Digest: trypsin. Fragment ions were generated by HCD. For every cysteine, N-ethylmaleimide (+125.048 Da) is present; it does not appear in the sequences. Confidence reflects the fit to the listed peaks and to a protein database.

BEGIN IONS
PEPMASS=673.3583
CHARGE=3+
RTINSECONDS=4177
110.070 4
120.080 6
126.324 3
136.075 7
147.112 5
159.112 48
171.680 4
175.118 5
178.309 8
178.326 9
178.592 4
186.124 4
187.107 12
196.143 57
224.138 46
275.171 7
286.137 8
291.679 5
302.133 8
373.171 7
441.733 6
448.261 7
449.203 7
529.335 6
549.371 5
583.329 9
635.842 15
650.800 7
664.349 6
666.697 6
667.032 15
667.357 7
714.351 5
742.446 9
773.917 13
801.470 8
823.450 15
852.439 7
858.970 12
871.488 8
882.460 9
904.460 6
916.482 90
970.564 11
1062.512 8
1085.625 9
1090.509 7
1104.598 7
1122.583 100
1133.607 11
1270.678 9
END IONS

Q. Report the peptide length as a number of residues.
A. Peptide length = 19 residues.

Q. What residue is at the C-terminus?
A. K, that is, lysine.

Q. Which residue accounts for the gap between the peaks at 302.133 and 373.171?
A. Measured gap 71.038 versus residue mass 71.037: a match to alanine (A).

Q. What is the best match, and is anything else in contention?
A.
1) SVDAVYIHYVEPVSLAAGK (almost certain, 99%)

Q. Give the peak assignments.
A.
- 916.482: y17^2+
- 159.112: a2
- 823.450: y15^2+
- 635.842: y12^2+
- 773.917: y14^2+
- 858.970: y16^2+
- 187.107: b2
- 970.564: y10
- 1270.678: y12
- 742.446: y8
- 871.488: y9
- 302.133: b3
- 286.137: internal VDA
- 275.171: y3
- 667.357: precursor-H2O^3+
- 136.075: imm Y
- 373.171: b4
- 449.203: internal DAVY
- 147.112: y1
- 186.124: y2-H2O
- 110.070: imm H

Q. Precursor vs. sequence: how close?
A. m/z calculated: 673.3580. Resulting error: +0.5 ppm.

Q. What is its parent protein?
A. Phosphoribosylformylglycinamidine synthase (Rt10032_c09g4018, A0A511KHZ5, Rhodotorula toruloides), residues 31 to 49; it is shared, with other genes numbering 1.